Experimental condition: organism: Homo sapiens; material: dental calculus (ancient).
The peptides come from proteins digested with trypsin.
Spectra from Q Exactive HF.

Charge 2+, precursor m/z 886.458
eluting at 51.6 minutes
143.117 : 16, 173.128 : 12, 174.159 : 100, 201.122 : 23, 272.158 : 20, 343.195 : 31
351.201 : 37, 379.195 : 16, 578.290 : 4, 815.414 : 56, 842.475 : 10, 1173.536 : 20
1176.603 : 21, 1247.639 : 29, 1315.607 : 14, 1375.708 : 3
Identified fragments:
y11 1173.536
y13 +AA 1315.607
b2 +TV 201.122
b3 +A 272.158
b4 +A 343.195
a2 173.128
Rank 1: TVAAIAAGDYAVASEAYK selected as M+1
Assignment confidence: very likely
Theoretical neutral mass: 1769.8836 Da
Share of listed intensity explained: 29%
Bonds covered: 5 of 17
Measured neutral mass: 1770.901 Da (M+1 peak)
Residues whose order the peaks leave open: T1-V2, G8-K18